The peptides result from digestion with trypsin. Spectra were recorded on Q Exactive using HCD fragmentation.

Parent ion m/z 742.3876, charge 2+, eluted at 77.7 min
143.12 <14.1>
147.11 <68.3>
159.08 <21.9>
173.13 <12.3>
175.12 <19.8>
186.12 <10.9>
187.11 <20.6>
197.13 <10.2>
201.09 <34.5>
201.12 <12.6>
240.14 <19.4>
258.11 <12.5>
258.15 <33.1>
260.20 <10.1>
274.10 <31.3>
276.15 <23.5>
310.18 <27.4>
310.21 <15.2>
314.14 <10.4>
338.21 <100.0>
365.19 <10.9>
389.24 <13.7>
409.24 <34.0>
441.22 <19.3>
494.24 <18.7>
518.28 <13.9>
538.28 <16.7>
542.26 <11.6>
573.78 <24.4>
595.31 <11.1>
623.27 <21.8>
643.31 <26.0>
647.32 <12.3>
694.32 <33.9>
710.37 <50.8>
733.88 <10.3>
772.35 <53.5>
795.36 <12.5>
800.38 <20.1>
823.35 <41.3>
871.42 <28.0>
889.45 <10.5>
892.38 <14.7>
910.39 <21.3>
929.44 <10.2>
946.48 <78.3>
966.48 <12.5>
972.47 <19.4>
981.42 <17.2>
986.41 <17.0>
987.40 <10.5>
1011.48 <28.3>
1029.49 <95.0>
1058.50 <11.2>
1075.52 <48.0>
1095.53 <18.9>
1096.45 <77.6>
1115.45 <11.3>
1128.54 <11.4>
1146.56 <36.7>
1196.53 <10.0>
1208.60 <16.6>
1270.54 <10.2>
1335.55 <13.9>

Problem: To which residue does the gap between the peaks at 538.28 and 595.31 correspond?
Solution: gap=57.03; residue=glycine (G); residue mass=57.02

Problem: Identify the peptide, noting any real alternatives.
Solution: [Gln->pyro-Glu]-QLLAEGNKEELEK
Confidence: 99%
Could also be: none

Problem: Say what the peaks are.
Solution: 147.11 (y1); 197.13 (a2); 201.09 (internal AE); 258.15 (y2-H2O); 276.15 (y2); 310.21 (a3); 338.21 (b3); 389.24 (y3); 409.24 (b4); 518.28 (y4); 538.28 (b5); 573.78 (y10++); 595.31 (b6); 647.32 (y5); 733.88 (parent-NH3++); 889.45 (y7); 929.44 (y8-NH3); 946.48 (y8); 966.48 (b9); 1058.50 (y9-NH3); 1075.52 (y9); 1095.53 (b10); 1128.54 (y10-H2O); 1146.56 (y10); 1208.60 (b11)
Likely co-fragmented peptide: GLGHEEAESADVGTVETTMYK/3 at m/z 742.01, with 310.18 (y2); 365.19 (b4); 441.22 (y3); 494.24 (b5); 542.26 (y4); 623.27 (b6); 643.31 (y5); 772.35 (y6); 823.35 (b8); 871.42 (y7); 910.39 (b9); 972.47 (y8); 981.42 (b10); 1029.49 (y9); 1096.45 (b11)